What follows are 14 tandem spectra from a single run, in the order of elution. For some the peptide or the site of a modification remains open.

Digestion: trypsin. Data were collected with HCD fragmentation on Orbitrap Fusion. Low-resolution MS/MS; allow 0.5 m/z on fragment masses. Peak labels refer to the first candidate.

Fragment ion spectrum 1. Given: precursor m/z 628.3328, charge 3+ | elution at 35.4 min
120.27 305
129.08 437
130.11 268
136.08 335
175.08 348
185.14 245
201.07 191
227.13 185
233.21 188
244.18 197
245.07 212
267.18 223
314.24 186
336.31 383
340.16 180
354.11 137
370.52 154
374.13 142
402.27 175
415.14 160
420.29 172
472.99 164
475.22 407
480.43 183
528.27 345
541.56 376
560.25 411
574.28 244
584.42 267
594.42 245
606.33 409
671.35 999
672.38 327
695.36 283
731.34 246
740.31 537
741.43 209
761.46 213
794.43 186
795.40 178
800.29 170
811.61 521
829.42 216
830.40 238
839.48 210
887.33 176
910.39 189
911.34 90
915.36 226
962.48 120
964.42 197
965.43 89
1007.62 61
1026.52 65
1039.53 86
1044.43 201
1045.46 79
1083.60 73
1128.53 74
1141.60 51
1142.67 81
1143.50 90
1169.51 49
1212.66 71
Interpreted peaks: {"y1": 175.08, "y3": 374.13, "y4": 475.22, "y5": 574.28, "y6": 671.35, "y6^2": 336.31, "y7": 800.29, "y8": 915.36, "y9": 1044.43, "y10": 1143.50, "b3": 415.14, "b4": 528.27, "b5^2": 314.24, "b6": 740.31, "b7": 839.48, "b7^2": 420.29, "b9": 1083.60, "b10": 1212.66, "y9-H2O": 1026.52, "y14-H2O^2": 794.43, "y6 M+1": 672.38, "b6 M+1": 741.43, "y9 M+1": 1045.46}
Leading candidate: [+43.0058]-PHHIVIVEDEPVTQAR
Probability: 70%

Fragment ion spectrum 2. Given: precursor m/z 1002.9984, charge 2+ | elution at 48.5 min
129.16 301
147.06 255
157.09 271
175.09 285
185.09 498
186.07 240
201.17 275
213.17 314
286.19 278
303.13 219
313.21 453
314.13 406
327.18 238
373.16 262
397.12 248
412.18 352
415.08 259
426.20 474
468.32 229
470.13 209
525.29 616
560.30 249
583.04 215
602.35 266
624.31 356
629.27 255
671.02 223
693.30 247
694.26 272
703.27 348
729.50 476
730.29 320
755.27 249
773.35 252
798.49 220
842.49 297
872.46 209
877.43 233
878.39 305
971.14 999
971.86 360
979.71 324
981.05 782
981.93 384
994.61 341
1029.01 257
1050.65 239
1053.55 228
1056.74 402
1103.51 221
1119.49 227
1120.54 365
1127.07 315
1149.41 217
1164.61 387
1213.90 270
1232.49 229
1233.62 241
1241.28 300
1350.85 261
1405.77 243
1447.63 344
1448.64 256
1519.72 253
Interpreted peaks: {"y1": 147.06, "y2": 303.13, "y5": 693.30, "y7": 877.43, "y9": 1119.49, "y9^2": 560.30, "y10": 1232.49, "y12^2": 703.27, "y13": 1519.72, "b2": 185.09, "b3": 286.19, "b4": 415.08, "b8": 773.35, "y1-H2O": 129.16, "b4-H2O": 397.12, "b5-H2O": 468.32, "b8-H2O": 755.27, "a2": 157.09}
Leading candidate: ALTEAN[+0.9840]GDIELAIENM[+15.9949]RK
Probability: 55%
Close rivals: ALTEANGDIELAIEN[+0.9840]M[+15.9949]RK (prob. 15%); ALTEANGDIELAIENM[+15.9949]R[+0.9840]K (prob. 5%)
The site of the modification is ambiguous.

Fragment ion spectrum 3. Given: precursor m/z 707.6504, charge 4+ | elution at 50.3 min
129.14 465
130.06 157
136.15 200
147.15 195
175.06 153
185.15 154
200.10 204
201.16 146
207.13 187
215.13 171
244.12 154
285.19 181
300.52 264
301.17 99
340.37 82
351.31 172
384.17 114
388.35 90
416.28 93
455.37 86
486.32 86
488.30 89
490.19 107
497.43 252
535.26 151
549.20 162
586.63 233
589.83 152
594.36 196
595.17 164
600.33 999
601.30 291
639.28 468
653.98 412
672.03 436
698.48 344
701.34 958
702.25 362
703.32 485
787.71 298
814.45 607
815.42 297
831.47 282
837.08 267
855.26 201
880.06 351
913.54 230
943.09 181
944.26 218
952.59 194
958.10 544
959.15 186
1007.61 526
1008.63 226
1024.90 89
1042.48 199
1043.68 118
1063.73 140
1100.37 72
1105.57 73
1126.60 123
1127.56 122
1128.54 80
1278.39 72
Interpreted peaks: {"y1": 175.06, "y5": 600.33, "y6": 701.34, "y6^2": 351.31, "y7": 814.45, "y8": 913.54, "y9": 1042.48, "b3": 285.19, "b5": 535.26, "b14^2": 787.71, "b15^2": 837.08, "b17^2": 958.10, "b17^3": 639.28, "b18^2": 1007.61, "b18^3": 672.03, "y3-H2O": 384.17, "y4-NH3": 486.32, "b20-H2O^2": 1105.57, "a2": 129.14, "y5 M+1": 601.30, "y6 M+1": 702.25, "y7 M+1": 815.42}
Leading candidate: GVQLHNEKDLTK[+42.0106]PAVLEVITPTQVR
Probability: 50%
Close rivals: GVQLHNEK[+42.0106]DLTKPAVLEVITPTQVR (prob. 35%)
The site of the modification is ambiguous.

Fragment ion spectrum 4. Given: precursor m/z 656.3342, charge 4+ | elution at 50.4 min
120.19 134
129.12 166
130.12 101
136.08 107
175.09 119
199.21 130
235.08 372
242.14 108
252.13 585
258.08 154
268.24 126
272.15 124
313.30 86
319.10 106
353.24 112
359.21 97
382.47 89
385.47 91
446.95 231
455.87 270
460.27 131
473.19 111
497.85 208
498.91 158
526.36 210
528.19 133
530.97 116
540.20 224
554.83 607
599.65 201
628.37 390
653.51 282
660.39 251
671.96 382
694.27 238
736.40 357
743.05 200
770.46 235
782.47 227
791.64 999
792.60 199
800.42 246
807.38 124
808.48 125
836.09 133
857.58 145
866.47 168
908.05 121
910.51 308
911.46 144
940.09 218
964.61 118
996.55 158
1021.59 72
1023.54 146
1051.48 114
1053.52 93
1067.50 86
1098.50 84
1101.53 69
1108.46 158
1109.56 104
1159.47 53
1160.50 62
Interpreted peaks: {"y1": 175.09, "y2": 272.15, "y3": 359.21, "y4": 473.19, "y9^2": 497.85, "y10": 1051.48, "y10^2": 526.36, "y11": 1108.46, "y11^2": 554.83, "y12^2": 628.37, "y13^2": 671.96, "y14^2": 736.40, "y15^2": 800.42, "y20^2": 1098.50, "b4": 540.20, "b5": 653.51, "b7": 910.51, "b7^2": 455.87, "b8": 1023.54, "Imm-F": 120.19, "b7 M+1": 911.46, "y11 M+1": 1109.56}
Leading candidate: QK[+42.0470]QLLQELQESFGGPTGEHNSPR
Probability: 85%
Modifications: trimethylation on K2; Formula: C113H180N34O38; Error: -4.6 ppm; Order taken from the database: Q1-Q3, Q6-E7, P15-H19

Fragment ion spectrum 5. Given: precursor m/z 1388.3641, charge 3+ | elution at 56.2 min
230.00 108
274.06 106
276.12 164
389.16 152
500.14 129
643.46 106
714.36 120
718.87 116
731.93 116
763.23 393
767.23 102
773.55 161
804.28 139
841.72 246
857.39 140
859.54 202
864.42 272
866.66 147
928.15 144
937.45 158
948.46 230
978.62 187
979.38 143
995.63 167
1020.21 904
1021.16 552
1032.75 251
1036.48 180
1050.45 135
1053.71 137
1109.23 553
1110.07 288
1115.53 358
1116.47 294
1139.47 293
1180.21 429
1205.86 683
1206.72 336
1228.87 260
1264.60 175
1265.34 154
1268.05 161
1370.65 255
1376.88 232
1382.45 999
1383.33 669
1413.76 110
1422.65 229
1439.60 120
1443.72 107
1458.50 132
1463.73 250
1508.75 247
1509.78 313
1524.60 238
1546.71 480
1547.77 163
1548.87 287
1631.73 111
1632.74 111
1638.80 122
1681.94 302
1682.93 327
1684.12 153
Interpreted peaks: {"y2": 276.12, "y3": 389.16, "y7": 864.42, "y9": 1115.53, "y10": 1228.87, "y13^2": 763.23, "y16^2": 928.15, "b9": 948.46, "b14^2": 731.93, "b15-NH3": 1546.71, "a2": 230.00, "y12^2 or y19^3": 714.36, "y8 or y17^2": 978.62, "y23^2 or y36^3": 1264.60, "y13 or b30^2": 1524.60, "y9 M+1": 1116.47, "b15-NH3 M+1": 1547.77}
Leading candidate: RTNTSSVTTTITQATATANTANTENSPQALHNSQFLLTR selected as M+1
Probability: 50%
Close rivals: RTN[+0.9840]TSSVTTTITQATATANTANTENSPQALHNSQFLLTR (prob. 35%)
Either deamidation, or the instrument picked a heavier isotope.

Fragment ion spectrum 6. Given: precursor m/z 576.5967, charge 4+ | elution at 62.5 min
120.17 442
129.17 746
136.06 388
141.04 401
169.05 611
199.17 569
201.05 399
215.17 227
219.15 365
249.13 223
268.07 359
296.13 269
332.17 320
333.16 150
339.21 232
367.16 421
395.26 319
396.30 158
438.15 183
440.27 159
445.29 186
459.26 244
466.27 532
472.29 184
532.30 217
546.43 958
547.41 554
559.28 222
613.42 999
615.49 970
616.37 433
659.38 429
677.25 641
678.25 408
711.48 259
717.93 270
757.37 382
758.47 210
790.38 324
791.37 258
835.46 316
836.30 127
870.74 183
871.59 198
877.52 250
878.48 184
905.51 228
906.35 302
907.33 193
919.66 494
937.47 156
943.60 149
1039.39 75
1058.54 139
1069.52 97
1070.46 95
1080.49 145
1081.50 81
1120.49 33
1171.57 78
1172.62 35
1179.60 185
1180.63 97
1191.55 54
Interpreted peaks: {"y3": 332.17, "y4": 445.29, "y5": 546.43, "y6": 659.38, "y7": 758.47, "y9": 943.60, "y9^2": 472.29, "y10": 1058.54, "y11": 1171.57, "y14^2": 757.37, "y16^2": 835.46, "y18^2": 919.66, "y18^3": 613.42, "b2": 169.05, "b3": 268.07, "b4": 367.16, "b5": 466.27, "b9": 790.38, "b10": 905.51, "a2": 141.04, "a4": 339.21, "y11 M+1": 1172.62}
Leading candidate: APVVVPAGVDVKIN[+0.9840]GQVITIKGK
Probability: 98%
Modifications: deamidation on N14; Formula: C105H183N27O30; Error: -2.0 ppm; Order taken from the database: A1-P2, P6-A7, G8-V9, V11-K12, G15-Q16, K21-K23

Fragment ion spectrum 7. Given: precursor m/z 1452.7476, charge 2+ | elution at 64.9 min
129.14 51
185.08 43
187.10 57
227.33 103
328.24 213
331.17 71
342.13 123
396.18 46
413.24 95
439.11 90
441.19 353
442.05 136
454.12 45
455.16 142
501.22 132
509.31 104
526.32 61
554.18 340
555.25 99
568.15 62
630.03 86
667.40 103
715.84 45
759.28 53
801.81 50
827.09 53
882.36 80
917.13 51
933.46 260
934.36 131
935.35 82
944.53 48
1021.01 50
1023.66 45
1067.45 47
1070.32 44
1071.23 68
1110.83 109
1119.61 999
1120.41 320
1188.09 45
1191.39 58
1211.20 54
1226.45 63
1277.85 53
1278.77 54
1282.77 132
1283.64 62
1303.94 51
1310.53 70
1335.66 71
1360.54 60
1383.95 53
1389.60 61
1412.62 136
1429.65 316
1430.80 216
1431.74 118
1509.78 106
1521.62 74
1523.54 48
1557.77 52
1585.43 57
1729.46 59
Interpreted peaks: {"y5": 501.22, "y13": 1429.65, "y20^2": 1119.61, "b3": 342.13, "b4": 441.19, "b5": 554.18, "b6": 667.40, "y11-H2O": 1226.45, "y13-NH3": 1412.62, "a4": 413.24, "a5": 526.32, "b4 M+1": 442.05, "b5 M+1": 555.25, "y13 M+1": 1430.80}
Leading candidate: ILDVLIPPAKN[+0.9840]NWGQTEQQQEPSAAR
Probability: 45%
Close rivals: ILDVLIPPAKNNWGQTEQQQ[+0.9840]EPSAAR (prob. 15%); ILDVLIPPAKNN[+0.9840]WGQTEQQQEPSAAR (prob. 5%)
The site of the modification is ambiguous.

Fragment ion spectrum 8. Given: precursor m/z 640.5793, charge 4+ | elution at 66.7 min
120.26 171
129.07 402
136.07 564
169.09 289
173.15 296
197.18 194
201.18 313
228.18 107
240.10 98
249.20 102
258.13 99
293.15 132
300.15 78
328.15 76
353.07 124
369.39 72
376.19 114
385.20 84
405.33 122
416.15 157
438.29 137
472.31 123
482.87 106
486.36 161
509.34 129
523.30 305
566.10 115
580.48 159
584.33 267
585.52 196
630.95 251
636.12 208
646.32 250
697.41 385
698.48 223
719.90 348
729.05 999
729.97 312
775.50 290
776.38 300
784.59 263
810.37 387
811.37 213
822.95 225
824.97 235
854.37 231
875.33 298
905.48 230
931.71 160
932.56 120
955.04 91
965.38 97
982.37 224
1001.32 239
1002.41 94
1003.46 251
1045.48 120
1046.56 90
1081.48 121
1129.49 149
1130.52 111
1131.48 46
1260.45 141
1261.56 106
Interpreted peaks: {"y3": 376.19, "y4": 523.30, "y8": 1001.32, "y9": 1129.49, "y10": 1260.45, "y10^2": 630.95, "y12^2": 729.05, "y12^3": 486.36, "y14^2": 875.33, "y15^2": 931.71, "b3^2": 129.07, "b6": 584.33, "b7": 697.41, "b8": 810.37, "y7-H2O": 854.37, "y12-H2O^2": 719.90, "b3-NH3": 240.10, "a4": 328.15, "precursor-H2O^4": 636.12, "Imm-Y": 136.07, "b7 M+1": 698.48, "b8 M+1": 811.37, "y8 M+1": 1002.41, "y9 M+1": 1130.52, "y10 M+1": 1261.56}
Leading candidate: AKGVEVIIYEPVMKEDSFFNSR selected as M+1
Probability: 90%
Modifications: none; Formula: C116H180N28O35S; Order taken from the database: A1-G3, V4-V6, Y9-E10, P11-V12, E15-F18, N20-R22

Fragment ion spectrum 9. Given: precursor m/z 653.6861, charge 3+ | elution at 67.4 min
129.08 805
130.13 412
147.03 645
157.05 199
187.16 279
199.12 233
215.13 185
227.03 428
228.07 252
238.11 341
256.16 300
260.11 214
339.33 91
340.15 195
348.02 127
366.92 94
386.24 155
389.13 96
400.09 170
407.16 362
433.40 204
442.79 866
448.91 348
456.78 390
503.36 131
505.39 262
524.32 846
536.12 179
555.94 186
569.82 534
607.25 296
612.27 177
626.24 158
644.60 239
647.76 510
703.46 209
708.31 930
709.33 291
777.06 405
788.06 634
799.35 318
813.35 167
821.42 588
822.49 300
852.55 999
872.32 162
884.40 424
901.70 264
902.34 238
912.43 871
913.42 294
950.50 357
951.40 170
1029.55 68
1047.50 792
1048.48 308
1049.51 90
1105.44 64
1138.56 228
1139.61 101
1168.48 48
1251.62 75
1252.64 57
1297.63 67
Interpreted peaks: {"y1": 147.03, "y2": 260.11, "y3": 407.16, "y4": 536.12, "y5": 607.25, "y6": 708.31, "y7": 821.42, "y8": 950.50, "y9": 1047.50, "y9^2": 524.32, "y13^2": 788.06, "y14^2": 852.55, "y15^2": 902.34, "b1": 157.05, "b2": 256.16, "b6": 799.35, "b6^2": 400.09, "b7": 912.43, "b7^2": 456.78, "b8^2": 505.39, "b9": 1138.56, "b9^2": 569.82, "b10": 1251.62, "b10^2": 626.24, "b13^2": 777.06, "y3-H2O": 389.13, "y9-H2O": 1029.55, "b2-H2O": 238.11, "b12-H2O^2": 703.46, "a1 or y1-H2O": 129.08, "precursor-H2O^3": 647.76, "y6 M+1": 709.33, "y7 M+1": 822.49, "b7 M+1": 913.42, "y8 M+1": 951.40, "y9 M+1": 1048.48, "b9 M+1": 1139.61, "b10 M+1": 1252.64}
Leading candidate: [+27.9949]-KVEERELPELTAEFIK
Probability: 85%
Modifications: formylation on the N-terminus; Formula: C88H143N21O29; Error: +0.2 ppm; Order taken from the database: E4-E6

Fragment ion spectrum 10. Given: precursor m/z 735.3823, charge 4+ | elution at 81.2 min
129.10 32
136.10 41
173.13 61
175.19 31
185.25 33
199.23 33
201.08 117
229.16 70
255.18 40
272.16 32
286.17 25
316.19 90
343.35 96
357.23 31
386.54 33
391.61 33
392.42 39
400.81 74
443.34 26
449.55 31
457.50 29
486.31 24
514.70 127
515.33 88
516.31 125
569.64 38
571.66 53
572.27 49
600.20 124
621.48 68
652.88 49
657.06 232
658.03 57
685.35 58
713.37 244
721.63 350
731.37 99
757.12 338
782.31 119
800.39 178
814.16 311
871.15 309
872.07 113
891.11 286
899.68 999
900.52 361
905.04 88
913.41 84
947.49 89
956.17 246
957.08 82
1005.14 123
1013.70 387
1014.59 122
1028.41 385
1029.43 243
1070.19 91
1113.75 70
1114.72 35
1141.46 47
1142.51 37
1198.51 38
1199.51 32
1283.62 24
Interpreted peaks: {"y1": 175.19, "y2": 272.16, "y4": 516.31, "y5^2": 316.19, "y10^2": 621.48, "y12^2": 721.63, "y13^2": 757.12, "y15^2": 871.15, "y16^2": 899.68, "y17^2": 956.17, "y18^2": 1013.70, "y19^2": 1070.19, "y20^2": 1113.75, "b4": 486.31, "b5": 600.20, "b6": 713.37, "b6^2": 357.23, "b7": 800.39, "b7^2": 400.81, "b8": 913.41, "b9": 1028.41, "b9^2": 514.70, "b10": 1141.46, "b11": 1198.51, "y2-NH3": 255.18, "b7-H2O": 782.31, "a6": 685.35, "y11^2 or b12^2": 657.06, "y14^2 or b15^2": 814.16, "b11 M+1": 1199.51}
Leading candidate: VN[+0.9840]RDNISLDLGNNAEAVILREDMLPR
Probability: 75%
Close rivals: VNRDN[+0.9840]ISLDLGNNAEAVILREDMLPR (prob. 20%)
The site of the modification is ambiguous.

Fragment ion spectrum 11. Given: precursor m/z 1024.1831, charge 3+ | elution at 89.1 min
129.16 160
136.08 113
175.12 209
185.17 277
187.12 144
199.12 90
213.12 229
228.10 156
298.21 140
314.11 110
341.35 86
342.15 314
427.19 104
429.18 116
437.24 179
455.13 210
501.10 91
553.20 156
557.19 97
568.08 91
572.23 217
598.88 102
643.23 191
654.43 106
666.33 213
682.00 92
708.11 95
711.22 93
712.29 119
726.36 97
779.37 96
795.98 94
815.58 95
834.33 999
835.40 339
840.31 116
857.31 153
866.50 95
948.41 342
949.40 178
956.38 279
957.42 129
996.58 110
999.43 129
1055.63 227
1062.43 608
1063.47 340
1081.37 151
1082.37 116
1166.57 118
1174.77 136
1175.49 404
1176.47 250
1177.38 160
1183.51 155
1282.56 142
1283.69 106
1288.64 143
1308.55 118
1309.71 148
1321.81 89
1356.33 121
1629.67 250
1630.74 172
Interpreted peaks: {"y1": 175.12, "y3": 437.24, "y5": 666.33, "y7": 834.33, "y8": 948.41, "y9": 1062.43, "y10": 1175.49, "y11": 1288.64, "y14": 1629.67, "y14^2": 815.58, "b2": 185.17, "b3": 298.21, "b4": 429.18, "b5": 557.19, "b8": 857.31, "b9": 956.38, "b10": 1055.63, "b11": 1183.51, "b12": 1282.56, "b8-NH3": 840.31, "b11-NH3": 1166.57, "Imm-Y": 136.08, "y7 M+1": 835.40, "y8 M+1": 949.40, "b9 M+1": 957.42, "y9 M+1": 1063.47, "y10 M+1": 1176.47, "b12 M+1": 1283.69, "y14 M+1": 1630.74}
Leading candidate: IAIMQNGEVVQVGTPDEIINNPANDYVR selected as M+1
Probability: 90%
Modifications: none; Formula: C132H213N37O45S; Order taken from the database: I1-A2, N6-E8, G13-T14, P15-E17, P22-A23, N24-D25, Y26-V27

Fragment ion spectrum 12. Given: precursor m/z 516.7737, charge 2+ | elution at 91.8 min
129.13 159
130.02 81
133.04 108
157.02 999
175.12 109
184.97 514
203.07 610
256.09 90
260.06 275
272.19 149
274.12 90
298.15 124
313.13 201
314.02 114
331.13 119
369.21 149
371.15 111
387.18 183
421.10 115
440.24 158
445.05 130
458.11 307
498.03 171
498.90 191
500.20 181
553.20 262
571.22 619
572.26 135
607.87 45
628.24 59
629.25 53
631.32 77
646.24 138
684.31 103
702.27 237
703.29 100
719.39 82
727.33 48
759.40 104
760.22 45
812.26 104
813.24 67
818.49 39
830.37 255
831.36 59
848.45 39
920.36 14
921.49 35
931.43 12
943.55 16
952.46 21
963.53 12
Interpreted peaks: {"y2": 203.07, "y3": 331.13, "y8": 848.45, "b2": 184.97, "b3": 256.09, "b4": 371.15, "b5": 458.11, "b6": 571.22, "b7": 702.27, "b8": 830.37, "y3-H2O": 313.13, "y4-NH3": 445.05, "b5-H2O": 440.24, "b6-H2O": 553.20, "b7-H2O": 684.31, "b8-H2O": 812.26, "a2": 157.02, "b6 M+1": 572.26, "b7 M+1": 703.29}
Leading candidate: ALADSLMQLA
Probability: 99%
Modifications: none; Formula: C44H77N11O15S; Error: +0.7 ppm; Order taken from the database: A1-L2, L9-A10

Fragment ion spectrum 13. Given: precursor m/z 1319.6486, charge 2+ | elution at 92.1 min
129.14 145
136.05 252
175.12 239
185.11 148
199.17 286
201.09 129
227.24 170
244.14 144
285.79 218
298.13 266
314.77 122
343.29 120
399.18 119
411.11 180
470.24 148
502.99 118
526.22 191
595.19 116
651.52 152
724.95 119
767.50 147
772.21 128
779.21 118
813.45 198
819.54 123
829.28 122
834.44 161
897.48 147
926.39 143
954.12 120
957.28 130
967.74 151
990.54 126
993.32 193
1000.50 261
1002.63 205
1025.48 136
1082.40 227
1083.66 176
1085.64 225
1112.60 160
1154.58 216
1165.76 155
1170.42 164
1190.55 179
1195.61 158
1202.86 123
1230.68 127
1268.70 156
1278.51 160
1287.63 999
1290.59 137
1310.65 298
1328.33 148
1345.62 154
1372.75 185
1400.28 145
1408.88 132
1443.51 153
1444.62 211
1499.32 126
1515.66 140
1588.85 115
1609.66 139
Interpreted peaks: {"y1": 175.12, "y5": 595.19, "y7": 813.45, "y8": 926.39, "y12": 1372.75, "y13": 1443.51, "b2": 227.24, "b3": 298.13, "b4": 411.11, "a2": 199.17, "y10 or y21^2": 1170.42, "Imm-Y": 136.05}
Leading candidate: ILALIDGM[+15.9949]VDHASDDELFASGYLR selected as M+1
Probability: 90%
Modifications: oxidation on M8; Formula: C116H181N29O39S; Order taken from the database: I5-H11, S13-E16, F18-A19, S20-L23

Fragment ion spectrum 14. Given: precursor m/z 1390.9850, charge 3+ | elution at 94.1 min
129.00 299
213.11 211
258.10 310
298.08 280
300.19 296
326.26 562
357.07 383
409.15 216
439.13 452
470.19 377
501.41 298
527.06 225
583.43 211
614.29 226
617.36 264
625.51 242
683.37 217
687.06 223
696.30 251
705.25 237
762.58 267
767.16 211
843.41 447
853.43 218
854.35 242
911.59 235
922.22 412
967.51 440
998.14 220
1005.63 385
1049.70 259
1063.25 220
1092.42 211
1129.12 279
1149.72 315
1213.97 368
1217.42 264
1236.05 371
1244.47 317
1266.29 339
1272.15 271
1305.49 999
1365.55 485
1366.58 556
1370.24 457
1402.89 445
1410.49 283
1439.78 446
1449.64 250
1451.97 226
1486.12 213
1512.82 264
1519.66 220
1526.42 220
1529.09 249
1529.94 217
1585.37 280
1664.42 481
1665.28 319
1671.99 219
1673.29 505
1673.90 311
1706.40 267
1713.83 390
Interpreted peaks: {"y3": 409.15, "y9": 967.51, "y12": 1365.55, "y12^2": 683.37, "y19^2": 1092.42, "y22^2": 1236.05, "y30^2": 1664.42, "b3": 258.10, "b5": 470.19, "b7": 696.30, "b8": 843.41, "b26^2": 1402.89, "b27^2": 1451.97, "b20-H2O^2": 1049.70, "a2 or y1-H2O": 129.00}
Leading candidate: GVTPDIIM[+15.9949]PTGNEETETGEKFEDNALPWDSIDAATYVK selected as M+1
Probability: 75%
Close rivals: GVTPDIIM[+15.9949]PTGNEETETGEKFEDN[+0.9840]ALPWDSIDAATYVK (prob. 10%)